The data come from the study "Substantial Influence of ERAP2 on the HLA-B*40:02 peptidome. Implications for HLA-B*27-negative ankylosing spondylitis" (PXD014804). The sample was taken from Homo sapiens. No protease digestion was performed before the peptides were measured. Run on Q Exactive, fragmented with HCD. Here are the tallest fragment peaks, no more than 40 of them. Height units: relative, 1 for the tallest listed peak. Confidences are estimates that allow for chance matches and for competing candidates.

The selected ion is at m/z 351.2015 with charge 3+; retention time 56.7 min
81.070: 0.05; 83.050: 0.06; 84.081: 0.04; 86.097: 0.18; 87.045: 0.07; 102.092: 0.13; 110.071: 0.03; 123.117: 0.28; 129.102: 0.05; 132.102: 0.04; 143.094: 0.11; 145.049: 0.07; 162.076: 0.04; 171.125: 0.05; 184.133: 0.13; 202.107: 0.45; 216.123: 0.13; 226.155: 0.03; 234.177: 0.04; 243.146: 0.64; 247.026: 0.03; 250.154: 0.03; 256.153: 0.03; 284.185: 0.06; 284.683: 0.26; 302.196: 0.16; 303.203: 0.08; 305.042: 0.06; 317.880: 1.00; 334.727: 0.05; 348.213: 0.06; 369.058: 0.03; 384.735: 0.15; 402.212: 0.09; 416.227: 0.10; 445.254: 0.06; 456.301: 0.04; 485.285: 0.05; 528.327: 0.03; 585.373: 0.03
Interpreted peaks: y1 +L at 132.102, y6²⁺ at 348.213, imm(K-NH3) at 84.081, imm(L/I) at 86.097, imm(H) at 110.071
Assignment: NELNAHIKL - about even
Observed mass: 1050.583 Da